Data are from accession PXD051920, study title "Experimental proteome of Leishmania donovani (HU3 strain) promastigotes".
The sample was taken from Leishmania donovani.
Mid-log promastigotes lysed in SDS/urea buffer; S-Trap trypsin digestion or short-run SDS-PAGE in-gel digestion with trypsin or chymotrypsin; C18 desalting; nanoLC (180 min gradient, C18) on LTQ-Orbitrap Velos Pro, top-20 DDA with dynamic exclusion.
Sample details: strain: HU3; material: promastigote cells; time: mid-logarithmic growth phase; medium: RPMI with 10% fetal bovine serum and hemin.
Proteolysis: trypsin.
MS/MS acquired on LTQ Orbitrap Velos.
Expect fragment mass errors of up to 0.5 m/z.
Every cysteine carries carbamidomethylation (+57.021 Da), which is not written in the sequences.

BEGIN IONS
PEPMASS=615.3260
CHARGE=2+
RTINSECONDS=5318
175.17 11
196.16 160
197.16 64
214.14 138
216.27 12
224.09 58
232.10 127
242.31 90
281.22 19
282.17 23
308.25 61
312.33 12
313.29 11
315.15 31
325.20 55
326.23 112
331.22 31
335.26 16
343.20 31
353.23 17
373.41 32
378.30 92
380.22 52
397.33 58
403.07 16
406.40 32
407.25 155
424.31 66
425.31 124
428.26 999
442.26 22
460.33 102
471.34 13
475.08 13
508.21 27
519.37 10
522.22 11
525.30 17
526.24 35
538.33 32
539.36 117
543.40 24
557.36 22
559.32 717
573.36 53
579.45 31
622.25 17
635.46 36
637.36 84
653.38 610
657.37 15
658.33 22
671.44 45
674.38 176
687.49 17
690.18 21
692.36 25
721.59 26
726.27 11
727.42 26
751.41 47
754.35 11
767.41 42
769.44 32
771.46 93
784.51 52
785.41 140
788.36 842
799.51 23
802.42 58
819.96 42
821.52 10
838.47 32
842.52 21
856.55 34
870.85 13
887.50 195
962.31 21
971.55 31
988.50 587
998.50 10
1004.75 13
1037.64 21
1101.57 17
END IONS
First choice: QITVNDMPVGR
Reliability: 0.99
Could also be: n/a
Elemental formula: C51H88N16O17S
Intensity explained: 75%
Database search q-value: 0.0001
Order taken from the database: Q1-I2
Assigned peaks:
428.26,y4
788.36,y7
559.32,y5
653.38,b6-H2O
988.50,y9
887.50,y8
674.38,y6
785.41,b7-NH3
214.14,a2 or y2-H2O
232.10,y2
425.31,b4-NH3
539.36,b5-NH3
326.23,b3-NH3
771.46,y7-NH3
242.31,b2
424.31,b4-H2O
802.42,b7
224.09,b2-H2O
325.20,b3-H2O
784.51,b7-H2O
671.44,b6
538.33,b5-H2O
343.20,b3
331.22,y3
315.15,a3
971.55,y9-NH3
442.26,b4
1037.64,b10-H2O
175.17,y1
998.50,b9